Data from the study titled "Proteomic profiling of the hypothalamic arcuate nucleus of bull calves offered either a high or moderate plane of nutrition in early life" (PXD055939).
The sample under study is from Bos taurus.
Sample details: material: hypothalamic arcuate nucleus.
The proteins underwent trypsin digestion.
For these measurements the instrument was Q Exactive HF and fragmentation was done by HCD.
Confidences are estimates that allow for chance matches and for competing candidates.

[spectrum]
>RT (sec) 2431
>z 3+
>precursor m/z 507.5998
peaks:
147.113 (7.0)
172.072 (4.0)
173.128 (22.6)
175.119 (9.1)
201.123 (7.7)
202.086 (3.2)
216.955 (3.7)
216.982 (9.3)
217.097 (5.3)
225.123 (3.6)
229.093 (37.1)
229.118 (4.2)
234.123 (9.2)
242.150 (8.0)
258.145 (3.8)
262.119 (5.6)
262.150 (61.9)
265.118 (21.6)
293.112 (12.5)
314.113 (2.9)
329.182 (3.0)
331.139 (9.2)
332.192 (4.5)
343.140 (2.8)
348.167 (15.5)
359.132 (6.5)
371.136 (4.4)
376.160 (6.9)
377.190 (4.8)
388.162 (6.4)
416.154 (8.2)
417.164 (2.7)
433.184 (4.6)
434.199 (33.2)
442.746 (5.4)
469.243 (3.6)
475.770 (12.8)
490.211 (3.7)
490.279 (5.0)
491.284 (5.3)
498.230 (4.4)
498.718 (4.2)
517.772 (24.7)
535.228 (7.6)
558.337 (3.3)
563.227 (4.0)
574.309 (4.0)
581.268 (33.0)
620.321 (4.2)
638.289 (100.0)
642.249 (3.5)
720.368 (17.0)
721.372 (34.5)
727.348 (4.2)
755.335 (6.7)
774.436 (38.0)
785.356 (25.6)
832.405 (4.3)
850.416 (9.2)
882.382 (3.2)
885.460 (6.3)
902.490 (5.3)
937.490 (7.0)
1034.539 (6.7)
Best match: SLGAASPPLAEASGHR, 90%
Formula: C64H105N21O22
Calculated mass: 1519.7743 Da
Precursor mass error: +2.1 ppm
Intensity explained: 13%
Protein: Proprotein convertase subtilisin/kexin type 1 inhibitor (PCSK1N, F6Q794)
Position in protein: 86-101
Precursor neutral mass: 1519.778 Da
Fragment ions: y10++ at 517.772, a2 at 173.128, y1 at 175.119, int LGA at 242.150, b2 at 201.123, y9 at 937.490, y10 at 1034.539, y7 at 727.348, b3 at 258.145, y9++ at 469.243, b4 at 329.182
Probable second peptide in the scan: GGNFGFGDSR/2 at m/z 507.23, with b3 at 229.093, y2 at 262.150, b4 at 376.160, b5 at 433.184, y4 at 434.199, y5 at 581.268, y6 at 638.289, y7 at 785.356